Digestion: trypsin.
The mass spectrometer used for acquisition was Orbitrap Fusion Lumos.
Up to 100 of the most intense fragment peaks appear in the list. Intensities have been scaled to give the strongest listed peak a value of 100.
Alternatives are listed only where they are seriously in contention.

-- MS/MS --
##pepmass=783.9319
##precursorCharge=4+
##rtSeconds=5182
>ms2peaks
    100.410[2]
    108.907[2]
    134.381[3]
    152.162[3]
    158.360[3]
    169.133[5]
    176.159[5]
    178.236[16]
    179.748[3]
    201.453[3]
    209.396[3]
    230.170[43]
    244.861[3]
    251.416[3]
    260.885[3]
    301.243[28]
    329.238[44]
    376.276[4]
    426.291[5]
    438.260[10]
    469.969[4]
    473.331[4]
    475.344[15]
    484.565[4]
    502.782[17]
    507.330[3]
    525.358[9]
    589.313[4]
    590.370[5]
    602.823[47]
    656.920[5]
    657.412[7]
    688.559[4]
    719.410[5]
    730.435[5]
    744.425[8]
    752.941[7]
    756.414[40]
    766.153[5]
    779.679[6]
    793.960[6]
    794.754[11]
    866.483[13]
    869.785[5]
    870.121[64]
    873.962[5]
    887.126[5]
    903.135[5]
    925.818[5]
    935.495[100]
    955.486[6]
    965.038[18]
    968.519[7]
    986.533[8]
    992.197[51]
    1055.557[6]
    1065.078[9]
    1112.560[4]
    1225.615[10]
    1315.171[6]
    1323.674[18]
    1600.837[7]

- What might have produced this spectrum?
  (+229.16)-VPVPEDK(+229.16)YTVQVDAEEREDVK(+229.16)
Probability correct: 99%

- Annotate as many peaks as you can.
  y1 (376.276), y2 (475.344), y3 (590.370), y4 (719.410), y5(2+) (438.260), y6(2+) (502.782), y8(2+) (602.823), y13(2+) (873.962), y14(2+) (955.486), y15(3+) (756.414), y16(3+) (794.754), y18(3+) (870.121), y19(3+) (903.135), y20(3+) (935.495), b1 (329.238), b2 (426.291), b3 (525.358), b6 (866.483), b9(2+) (744.425), b10(2+) (793.960), b13(2+) (965.038), b15(2+) (1065.078), a1 (301.243), parent-NH3(4+) (779.679), tag ion (230.170)

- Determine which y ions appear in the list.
  y1, y2, y3, y4, y5, y6, y8, y13, y14, y15, y16, y18, y19 and y20.

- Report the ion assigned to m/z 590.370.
  m/z 590.370 is assigned as y3, that is, the last 3 residues (DVK), charge 1+.

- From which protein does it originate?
  ATP synthase subunit d, mitochondrial (ATP5PD, A0ABI8AKQ6), residues 79 to 99.